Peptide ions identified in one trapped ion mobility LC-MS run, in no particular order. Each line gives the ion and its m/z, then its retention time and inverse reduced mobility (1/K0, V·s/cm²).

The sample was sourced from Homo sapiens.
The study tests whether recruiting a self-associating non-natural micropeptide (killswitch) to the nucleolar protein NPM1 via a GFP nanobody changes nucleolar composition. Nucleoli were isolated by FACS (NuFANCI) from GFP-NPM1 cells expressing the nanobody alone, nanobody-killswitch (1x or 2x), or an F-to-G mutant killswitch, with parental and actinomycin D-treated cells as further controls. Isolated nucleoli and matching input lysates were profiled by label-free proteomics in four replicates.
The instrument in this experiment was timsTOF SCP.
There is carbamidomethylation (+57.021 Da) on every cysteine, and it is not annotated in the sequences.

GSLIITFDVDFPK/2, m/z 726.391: 55.8 min, 1/K0 1.039
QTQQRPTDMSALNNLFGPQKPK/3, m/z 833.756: 37.7 min, 1/K0 1.068
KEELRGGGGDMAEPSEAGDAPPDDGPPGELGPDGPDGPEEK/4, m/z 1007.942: 28.4 min, 1/K0 0.909
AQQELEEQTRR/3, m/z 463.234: 11.7 min, 1/K0 0.759
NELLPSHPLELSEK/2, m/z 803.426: 35.4 min, 1/K0 1.073
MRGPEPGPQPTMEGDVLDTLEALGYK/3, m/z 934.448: 57.7 min, 1/K0 0.998
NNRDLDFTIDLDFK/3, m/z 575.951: 46.7 min, 1/K0 0.810
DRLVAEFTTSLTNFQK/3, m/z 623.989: 46.3 min, 1/K0 0.923
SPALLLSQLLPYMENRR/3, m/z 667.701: 58.0 min, 1/K0 0.922
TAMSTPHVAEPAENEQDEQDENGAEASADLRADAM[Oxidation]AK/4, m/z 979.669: 28.3 min, 1/K0 1.114
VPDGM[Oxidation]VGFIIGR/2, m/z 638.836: 39.1 min, 1/K0 0.942
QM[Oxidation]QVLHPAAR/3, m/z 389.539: 17.7 min, 1/K0 0.755
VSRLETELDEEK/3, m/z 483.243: 21.4 min, 1/K0 0.760
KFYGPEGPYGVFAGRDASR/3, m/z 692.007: 32.6 min, 1/K0 1.002
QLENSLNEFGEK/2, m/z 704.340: 29.3 min, 1/K0 0.980
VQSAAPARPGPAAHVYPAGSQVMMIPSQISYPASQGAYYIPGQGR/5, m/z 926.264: 45.7 min, 1/K0 1.168
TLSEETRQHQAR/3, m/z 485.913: 10.9 min, 1/K0 0.790
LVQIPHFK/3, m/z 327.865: 31.4 min, 1/K0 0.693
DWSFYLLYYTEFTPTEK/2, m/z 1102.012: 62.7 min, 1/K0 1.306
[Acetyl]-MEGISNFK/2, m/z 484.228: 37.7 min, 1/K0 0.834
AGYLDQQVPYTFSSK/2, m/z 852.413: 37.4 min, 1/K0 1.083
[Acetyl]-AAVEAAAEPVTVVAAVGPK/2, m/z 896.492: 50.5 min, 1/K0 1.270
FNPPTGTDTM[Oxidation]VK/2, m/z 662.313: 21.3 min, 1/K0 0.962
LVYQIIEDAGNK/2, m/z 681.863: 36.5 min, 1/K0 0.975
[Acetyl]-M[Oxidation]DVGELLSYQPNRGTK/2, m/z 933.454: 40.1 min, 1/K0 1.189
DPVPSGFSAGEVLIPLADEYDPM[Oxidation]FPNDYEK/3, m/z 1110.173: 60.7 min, 1/K0 1.088
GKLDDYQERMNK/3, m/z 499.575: 14.5 min, 1/K0 0.806
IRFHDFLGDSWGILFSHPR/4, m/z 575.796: 54.0 min, 1/K0 0.883
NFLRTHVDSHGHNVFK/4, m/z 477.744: 20.3 min, 1/K0 0.800
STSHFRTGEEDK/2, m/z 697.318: 10.8 min, 1/K0 0.966
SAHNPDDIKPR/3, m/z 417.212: 11.3 min, 1/K0 0.755
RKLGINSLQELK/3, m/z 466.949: 26.3 min, 1/K0 0.824
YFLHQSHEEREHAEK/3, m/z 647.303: 11.6 min, 1/K0 0.890
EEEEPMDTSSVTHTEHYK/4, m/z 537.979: 18.6 min, 1/K0 0.821
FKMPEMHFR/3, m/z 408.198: 32.7 min, 1/K0 0.738
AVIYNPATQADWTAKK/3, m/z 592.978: 31.0 min, 1/K0 0.883
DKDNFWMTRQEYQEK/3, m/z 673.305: 26.8 min, 1/K0 0.886
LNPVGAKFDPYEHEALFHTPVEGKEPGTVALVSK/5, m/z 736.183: 40.5 min, 1/K0 0.991
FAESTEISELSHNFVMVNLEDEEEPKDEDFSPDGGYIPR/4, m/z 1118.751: 54.0 min, 1/K0 0.997
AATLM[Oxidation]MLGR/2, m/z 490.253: 29.4 min, 1/K0 0.809
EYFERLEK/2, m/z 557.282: 21.5 min, 1/K0 0.908
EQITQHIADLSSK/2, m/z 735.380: 26.4 min, 1/K0 1.018
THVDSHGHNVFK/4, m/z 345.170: 11.5 min, 1/K0 0.694
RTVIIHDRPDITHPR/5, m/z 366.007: 16.9 min, 1/K0 0.723